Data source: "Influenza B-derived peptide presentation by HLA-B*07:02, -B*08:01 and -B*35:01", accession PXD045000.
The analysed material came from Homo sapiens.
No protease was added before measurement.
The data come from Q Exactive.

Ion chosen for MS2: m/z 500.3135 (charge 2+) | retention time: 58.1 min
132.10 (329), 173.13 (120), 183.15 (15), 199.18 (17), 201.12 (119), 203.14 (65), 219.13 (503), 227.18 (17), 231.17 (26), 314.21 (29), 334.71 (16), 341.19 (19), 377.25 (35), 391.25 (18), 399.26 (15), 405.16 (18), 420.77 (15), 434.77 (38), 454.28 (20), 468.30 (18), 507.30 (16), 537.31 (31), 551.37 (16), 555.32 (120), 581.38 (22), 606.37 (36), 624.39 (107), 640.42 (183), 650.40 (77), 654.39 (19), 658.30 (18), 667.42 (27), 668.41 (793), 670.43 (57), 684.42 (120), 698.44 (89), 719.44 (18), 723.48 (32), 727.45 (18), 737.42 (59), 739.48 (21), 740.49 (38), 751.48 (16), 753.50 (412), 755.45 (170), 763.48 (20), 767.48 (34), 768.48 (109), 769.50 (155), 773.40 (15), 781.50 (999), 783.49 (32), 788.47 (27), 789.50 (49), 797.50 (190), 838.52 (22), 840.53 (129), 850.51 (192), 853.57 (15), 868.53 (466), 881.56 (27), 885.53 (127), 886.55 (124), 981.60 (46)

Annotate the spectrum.
781.50  b7
668.41  b6
219.13  y2
868.53  b8
753.50  a7
132.10  y1
850.51  b8-H2O
640.42  a6
840.53  a8
555.32  b5
201.12  y2-H2O
650.40  b6-H2O
434.77  b8 2+
537.31  b5-H2O
314.21  y3-H2O
581.38  internal-PRLTL
454.28  b4
763.48  b7-H2O
341.19  b3
391.25  b7 2+
199.18  internal-LL-CO
227.18  internal-LL
334.71  b6 2+

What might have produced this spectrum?
SPRLTLLSL (high, 99%)

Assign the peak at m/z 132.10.
The annotation at m/z 132.10 is y1, which stands for the last residue (L), charge 1+.

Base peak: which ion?
m/z 781.50, ion b7, the first 7 residues (SPRLTLL), charge 1+.

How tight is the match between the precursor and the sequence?
Referenced to the computed m/z of 500.3135, the error is 0.0 ppm.